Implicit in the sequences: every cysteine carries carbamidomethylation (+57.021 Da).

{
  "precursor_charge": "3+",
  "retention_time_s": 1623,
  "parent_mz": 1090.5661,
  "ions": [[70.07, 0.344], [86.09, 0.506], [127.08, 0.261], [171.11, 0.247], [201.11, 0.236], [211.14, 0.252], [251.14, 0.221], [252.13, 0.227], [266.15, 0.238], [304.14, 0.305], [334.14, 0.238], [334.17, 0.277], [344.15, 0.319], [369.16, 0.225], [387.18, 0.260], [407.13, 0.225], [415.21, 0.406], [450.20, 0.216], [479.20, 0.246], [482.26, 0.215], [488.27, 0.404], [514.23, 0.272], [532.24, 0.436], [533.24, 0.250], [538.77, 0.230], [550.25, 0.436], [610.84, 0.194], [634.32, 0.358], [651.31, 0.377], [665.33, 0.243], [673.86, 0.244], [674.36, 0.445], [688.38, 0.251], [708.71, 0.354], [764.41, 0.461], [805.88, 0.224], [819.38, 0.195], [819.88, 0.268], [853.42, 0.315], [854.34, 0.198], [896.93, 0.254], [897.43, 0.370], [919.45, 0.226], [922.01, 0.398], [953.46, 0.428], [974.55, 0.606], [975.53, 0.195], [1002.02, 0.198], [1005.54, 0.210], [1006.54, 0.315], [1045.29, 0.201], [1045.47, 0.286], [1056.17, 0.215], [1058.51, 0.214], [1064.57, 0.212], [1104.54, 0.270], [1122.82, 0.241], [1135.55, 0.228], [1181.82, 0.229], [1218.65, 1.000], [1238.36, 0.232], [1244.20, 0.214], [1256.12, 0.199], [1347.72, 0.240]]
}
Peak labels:
y5+ 651.31
y6+ +L 764.41
y8+ +PI 974.55
y10+ +PF 1218.65
y11++ +Q 673.86
b4+ 387.18
b5+ +Y 550.25
b8+ +PTA 819.38
y11-NH3++ 665.33
b5-H2O+ 532.24
imm P 70.07
imm L/I 86.09
Rank 1: TSPTYPTAVNWGAYTLSIQPFPILQNSFR
Match confidence: probable, 90%
Competing matches: n/a
Formula: C153H225N37O43
Theoretical neutral mass: 3268.6557 Da
Precursor mass error: +6.3 ppm
Intensity explained: 27%
Backbone bonds with an ion: 8 of 28
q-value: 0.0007
Precursor neutral mass: 3268.676 Da
Stretches of unproven order: T1-T4, P6-A8, V9-I18, P20-F21, P22-I23, Q25-R29

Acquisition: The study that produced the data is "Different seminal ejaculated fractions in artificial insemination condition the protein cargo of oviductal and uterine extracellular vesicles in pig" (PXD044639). Organism: Sus scrofa domesticus. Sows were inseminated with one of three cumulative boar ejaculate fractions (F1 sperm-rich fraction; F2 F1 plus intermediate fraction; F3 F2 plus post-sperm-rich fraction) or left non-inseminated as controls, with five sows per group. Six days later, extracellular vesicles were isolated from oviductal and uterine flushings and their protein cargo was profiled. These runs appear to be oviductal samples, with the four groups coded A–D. Sample conditions: strain: Large White x Landrace crossbred sows; time: day 6 after onset of estrus or insemination; method: Agilent 6550 Q-TOF, reversed-phase C18, positive ESI, auto MS/MS. For digestion, trypsin was used. Note that fragmentation was by CID.